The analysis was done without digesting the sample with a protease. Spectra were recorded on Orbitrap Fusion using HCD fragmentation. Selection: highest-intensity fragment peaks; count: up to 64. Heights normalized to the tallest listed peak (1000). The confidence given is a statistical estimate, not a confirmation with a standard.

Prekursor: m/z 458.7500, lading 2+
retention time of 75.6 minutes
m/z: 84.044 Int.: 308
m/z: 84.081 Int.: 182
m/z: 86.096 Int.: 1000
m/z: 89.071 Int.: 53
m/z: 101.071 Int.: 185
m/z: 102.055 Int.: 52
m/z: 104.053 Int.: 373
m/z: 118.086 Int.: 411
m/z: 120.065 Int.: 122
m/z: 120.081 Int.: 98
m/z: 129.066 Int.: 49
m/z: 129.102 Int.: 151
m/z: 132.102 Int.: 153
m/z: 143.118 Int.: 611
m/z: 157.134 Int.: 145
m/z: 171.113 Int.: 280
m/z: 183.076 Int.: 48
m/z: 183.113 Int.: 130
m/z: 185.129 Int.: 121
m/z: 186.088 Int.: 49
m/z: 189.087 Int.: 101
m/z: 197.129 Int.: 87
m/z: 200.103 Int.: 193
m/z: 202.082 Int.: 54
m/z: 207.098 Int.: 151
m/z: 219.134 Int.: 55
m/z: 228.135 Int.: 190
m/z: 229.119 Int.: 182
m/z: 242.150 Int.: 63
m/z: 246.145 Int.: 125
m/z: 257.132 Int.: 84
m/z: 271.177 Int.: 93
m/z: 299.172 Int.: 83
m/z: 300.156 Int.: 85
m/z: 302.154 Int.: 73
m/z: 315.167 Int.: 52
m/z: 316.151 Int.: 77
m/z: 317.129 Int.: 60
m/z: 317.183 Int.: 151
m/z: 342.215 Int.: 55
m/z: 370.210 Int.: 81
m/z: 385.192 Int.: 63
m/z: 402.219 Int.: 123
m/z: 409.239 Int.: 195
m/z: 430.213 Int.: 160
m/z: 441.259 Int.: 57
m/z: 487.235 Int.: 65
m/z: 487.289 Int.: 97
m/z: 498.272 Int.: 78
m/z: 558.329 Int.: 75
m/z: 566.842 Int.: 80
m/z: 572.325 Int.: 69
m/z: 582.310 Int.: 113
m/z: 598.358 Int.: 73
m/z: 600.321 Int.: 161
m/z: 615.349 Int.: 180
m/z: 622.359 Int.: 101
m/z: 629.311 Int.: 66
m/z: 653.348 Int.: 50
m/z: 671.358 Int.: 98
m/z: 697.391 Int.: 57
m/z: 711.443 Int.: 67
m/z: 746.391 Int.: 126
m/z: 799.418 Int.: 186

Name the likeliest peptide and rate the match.
GLMGAGIAQV - 99%

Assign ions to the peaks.
84.04 immonium Q-NH3; 86.10 immonium L/I; 101.07 immonium Q; 104.05 immonium M; 118.09 y1; 129.07 internal GA; 143.12 a2; 157.13 internal IA-CO; 171.11 b2; 185.13 internal IA; 186.09 internal GAG; 200.10 internal AQ; 228.14 y2-H2O; 229.12 y2-NH3; 242.15 internal AGI; 246.15 y2; 299.17 y3-H2O; 300.16 y3-NH3; 302.15 b3; 317.13 internal MGAG; 317.18 y3; 370.21 internal GIAQ; 402.22 a5; 430.21 b5; 487.24 b6; 487.29 y5; 558.33 y6; 572.33 a7; 582.31 b7-H2O; 600.32 b7; 615.35 y7; 653.35 b8-H2O; 671.36 b8; 746.39 y8; 799.42 b9

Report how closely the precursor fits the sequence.
Since the calculated m/z is 458.7497, the error works out to +0.7 ppm.